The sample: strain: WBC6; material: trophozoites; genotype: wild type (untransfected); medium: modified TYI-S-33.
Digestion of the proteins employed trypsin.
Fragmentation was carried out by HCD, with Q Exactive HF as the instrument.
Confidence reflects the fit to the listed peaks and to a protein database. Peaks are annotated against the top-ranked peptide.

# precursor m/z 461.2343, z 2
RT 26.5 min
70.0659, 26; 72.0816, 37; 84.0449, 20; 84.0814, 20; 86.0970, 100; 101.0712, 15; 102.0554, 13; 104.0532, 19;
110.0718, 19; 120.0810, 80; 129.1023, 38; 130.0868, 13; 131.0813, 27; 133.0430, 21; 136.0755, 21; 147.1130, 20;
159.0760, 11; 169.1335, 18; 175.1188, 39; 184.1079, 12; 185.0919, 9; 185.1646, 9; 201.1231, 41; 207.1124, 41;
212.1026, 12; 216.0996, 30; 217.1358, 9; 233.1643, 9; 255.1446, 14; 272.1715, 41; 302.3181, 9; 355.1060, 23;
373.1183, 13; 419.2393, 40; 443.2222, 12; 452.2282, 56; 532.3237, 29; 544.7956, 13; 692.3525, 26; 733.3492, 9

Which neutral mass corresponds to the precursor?
The neutral mass is 920.454 Da, from (m/z − 1.00728) × 2.

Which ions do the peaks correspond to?
175.1188 is y(1); 272.1715 is y(2); 419.2393 is y(3); 532.3237 is y(4); 692.3525 is y(5); 255.1446 is y(2)-NH3; 212.1026 is b(2)-H2O; 373.1183 is b(3)-NH3; 101.0712 is a(1); 452.2282 is prec-H2O++; 70.0659 is immonium P; 84.0449 is immonium Q-NH3; 86.0970 is immonium L/I; 120.0810 is immonium F; 133.0430 is immonium C(cam)

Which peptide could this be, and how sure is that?
QTC[Carbamidomethyl]LFPR - 99%

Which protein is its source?
aspartate--tRNA ligase (QR46_0173, A0A132P0K0), residues 542 to 548.

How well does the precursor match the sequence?
From the calculated m/z, 461.2342, an error of +0.2 ppm follows.

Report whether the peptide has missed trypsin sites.
It has none.